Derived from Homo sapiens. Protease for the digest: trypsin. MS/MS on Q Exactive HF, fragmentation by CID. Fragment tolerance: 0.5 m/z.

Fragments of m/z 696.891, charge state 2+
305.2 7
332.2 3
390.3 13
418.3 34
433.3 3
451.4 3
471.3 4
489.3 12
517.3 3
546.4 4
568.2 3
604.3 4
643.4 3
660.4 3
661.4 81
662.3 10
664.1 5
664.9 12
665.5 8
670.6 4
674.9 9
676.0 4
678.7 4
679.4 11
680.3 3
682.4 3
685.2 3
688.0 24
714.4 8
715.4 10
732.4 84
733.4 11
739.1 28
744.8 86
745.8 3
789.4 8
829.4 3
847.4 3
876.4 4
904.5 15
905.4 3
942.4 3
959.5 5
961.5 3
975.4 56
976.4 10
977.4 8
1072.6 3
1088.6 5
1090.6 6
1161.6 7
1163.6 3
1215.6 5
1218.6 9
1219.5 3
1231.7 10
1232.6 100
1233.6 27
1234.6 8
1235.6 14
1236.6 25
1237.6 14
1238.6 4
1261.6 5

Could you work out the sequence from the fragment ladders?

Precursor at m/z 696.891 and 2+, hence neutral mass 1391.767 Da.

Beginning at water plus a proton (19.018), read the y ions from the C-terminus:
y(n) 517.3: +498.3 = residues left unassigned
y(n) 604.3: +87.0 = S
y(n) 732.4: +128.1 = Q
y(n) 847.4: +115.0 = D
y(n) 904.5: +57.1 = G
y(n) 975.4: +70.9 = A
Last y ion to whole peptide (MH+): 417.4 = L/I with the terminal +304.21

Reading from the N-terminal end, the b series starts at a proton (1.007):
b1 418.3: +417.3 = L/I with the terminal +304.21
b2 489.3: +71.0 = A
b3 546.4: +57.1 = G
b4 661.4: +115.0 = D
b5 789.4: +128.0 = Q
b6 876.4: +87.0 = S
b8 1090.6: +214.2 = possibly D + V, or L/I + T (order not shown)
b9 1218.6: +128.0 = Q
Step from the final b ion to the whole peptide (MH+ - H2O): 156.2 = R

What the steps support is [TMTpro]-LAGDQS[gap 214.2]QR; they leave the rest open. Leu and Ile weigh the same, so both are written L.

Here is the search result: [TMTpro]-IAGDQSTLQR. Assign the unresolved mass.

Gap 214.2 -> TL (214.132)
Total: 1391.769 Da calculated, 1391.767 Da from the precursor.

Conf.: 0.99
Ions assigned: 390.3: a1, 418.3: b1, 471.3: b2-H2O, 489.3: b2, 517.3: y4, 546.4: b3, 604.3: y5, 643.4: b4-H2O, 661.4: b4, 662.3: b4 isotope, 688.0: prec-H2O(2+), 714.4: y6-H2O, 715.4: y6-NH3, 732.4: y6, 733.4: y6 isotope, 789.4: b5, 829.4: y7-H2O, 847.4: y7, 876.4: b6, 904.5: y8, 905.4: y8 isotope, 959.5: b7-H2O, 975.4: y9, 976.4: y9 isotope, 1072.6: b8-H2O, 1090.6: b8, 1218.6: b9, 1219.5: b9 isotope